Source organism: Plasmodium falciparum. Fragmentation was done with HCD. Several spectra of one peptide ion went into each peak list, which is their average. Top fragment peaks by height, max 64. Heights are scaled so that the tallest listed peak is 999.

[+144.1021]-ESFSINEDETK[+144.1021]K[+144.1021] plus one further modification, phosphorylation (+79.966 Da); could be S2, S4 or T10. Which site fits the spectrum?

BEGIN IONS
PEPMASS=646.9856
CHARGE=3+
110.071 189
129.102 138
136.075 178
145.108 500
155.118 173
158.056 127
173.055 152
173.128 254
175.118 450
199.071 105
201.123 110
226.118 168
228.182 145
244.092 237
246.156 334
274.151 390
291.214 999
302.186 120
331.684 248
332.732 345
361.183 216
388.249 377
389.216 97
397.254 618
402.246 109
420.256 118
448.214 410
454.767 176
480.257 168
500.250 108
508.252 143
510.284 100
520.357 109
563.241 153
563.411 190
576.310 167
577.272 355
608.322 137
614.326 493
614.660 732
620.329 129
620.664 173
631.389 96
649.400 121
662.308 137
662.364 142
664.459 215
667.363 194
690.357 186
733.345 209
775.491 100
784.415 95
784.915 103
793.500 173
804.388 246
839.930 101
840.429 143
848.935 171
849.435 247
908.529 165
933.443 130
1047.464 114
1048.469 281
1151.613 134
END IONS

Site = S4; peptide = [+144.1021]-ESFS[+79.9663]INEDETK[+144.1021]K[+144.1021]. Agreement with b2 at 361.183 and b3 at 508.252 is found for S4 but not for S2. The observation of y3(2+) at 332.732, y4(2+) at 397.254 and y3 at 664.459 is consistent with S4 and inconsistent with T10.

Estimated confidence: 99%
Annotated peaks:
* 145.108 = tag ion
* 244.092 = internal-NE
* 246.156 = a1
* 274.151 = b1
* 291.214 = y1
* 332.732 = y3(2+)
* 361.183 = b2
* 388.249 = y4-H2O(2+)
* 397.254 = y4(2+)
* 454.767 = y5(2+)
* 480.257 = a3
* 508.252 = b3
* 510.284 = y6-H2O(2+)
* 563.411 = y2
* 576.310 = y7(2+)
* 577.272 = b4-H3PO4
* 614.326 = parent-H3PO4(3+)
* 614.660 = parent-H3PO4(3+) M+1
* 664.459 = y3
* 667.363 = y9-H3PO4(2+)
* 690.357 = b5-H3PO4
* 775.491 = y4-H2O
* 784.415 = y11-H3PO4(2+)
* 784.915 = y11-H3PO4(2+) M+1
* 793.500 = y4
* 908.529 = y5
* 933.443 = b7-H3PO4
* 1048.469 = b8-H3PO4
* 1151.613 = y7